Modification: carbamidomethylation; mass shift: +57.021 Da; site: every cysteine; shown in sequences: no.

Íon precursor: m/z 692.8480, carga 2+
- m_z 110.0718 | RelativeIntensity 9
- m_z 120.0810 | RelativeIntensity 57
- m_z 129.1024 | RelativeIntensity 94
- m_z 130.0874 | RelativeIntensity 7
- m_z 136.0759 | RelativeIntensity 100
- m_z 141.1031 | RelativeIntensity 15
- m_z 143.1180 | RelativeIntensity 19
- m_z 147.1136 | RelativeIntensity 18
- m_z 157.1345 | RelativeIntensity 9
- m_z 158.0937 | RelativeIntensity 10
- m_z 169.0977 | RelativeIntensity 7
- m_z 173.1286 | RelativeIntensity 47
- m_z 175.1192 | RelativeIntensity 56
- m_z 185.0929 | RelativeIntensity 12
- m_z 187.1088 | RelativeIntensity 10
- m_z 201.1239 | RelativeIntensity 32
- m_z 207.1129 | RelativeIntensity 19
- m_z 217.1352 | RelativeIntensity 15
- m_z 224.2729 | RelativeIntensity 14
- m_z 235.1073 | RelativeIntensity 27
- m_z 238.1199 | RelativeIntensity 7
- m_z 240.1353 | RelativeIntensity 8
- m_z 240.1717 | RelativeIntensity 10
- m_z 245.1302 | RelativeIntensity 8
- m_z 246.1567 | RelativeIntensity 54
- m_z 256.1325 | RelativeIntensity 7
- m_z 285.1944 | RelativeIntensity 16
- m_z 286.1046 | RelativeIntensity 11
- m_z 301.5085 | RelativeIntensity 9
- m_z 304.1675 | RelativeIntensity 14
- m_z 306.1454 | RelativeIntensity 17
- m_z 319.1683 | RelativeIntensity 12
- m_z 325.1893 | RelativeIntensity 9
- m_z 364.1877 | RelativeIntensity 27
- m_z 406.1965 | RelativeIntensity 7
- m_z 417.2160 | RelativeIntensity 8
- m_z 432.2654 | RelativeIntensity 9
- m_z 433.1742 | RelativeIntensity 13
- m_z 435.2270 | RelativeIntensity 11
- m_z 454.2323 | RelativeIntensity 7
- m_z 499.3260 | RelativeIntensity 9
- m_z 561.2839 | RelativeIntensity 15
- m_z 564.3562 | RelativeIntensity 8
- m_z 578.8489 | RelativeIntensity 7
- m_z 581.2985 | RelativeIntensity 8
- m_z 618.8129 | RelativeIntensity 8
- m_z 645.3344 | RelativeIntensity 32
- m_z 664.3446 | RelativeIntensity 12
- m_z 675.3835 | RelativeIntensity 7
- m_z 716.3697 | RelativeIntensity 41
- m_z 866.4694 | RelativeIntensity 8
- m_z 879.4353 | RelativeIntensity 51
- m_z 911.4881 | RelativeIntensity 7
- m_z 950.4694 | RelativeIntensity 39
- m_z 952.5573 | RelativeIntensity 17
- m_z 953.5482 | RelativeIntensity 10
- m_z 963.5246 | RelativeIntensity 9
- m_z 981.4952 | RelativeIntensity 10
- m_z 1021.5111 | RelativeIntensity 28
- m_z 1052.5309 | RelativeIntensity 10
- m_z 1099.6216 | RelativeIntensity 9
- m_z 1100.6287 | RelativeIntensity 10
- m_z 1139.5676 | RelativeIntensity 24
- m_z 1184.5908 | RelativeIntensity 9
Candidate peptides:
- SLYAAYAGNLDAR (very strong, 99%)
Molecular formula: C61H93N17O20; Explained intensity: 49%; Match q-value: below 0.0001; Protein's organism: Streptomyces peucetius; Measured neutral mass: 1383.681 Da; Order not fixed by the main ion series: S1-L2, G8-D11
Fragment assignments: 136.0759 [immonium Y], 158.0937 [y1-17], 173.1286 [a2], 175.1192 [y1], 201.1239 [b2], 207.1129 [int(YA-28)], 235.1073 [int(YA)], 246.1567 [y2], 306.1454 [int(YAA)], 364.1877 [b3], 417.2160 [b4-18], 435.2270 [b4], 645.3344 [y6], 716.3697 [y7], 879.4353 [y8], 950.4694 [y9], 1021.5111 [y10]

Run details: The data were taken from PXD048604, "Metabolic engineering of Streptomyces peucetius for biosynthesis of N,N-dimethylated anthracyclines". This one is from Streptomyces peucetius subsp. caesius. Proteolysis was carried out with trypsin. The spectra come from Q Exactive HF, and fragmentation was by HCD.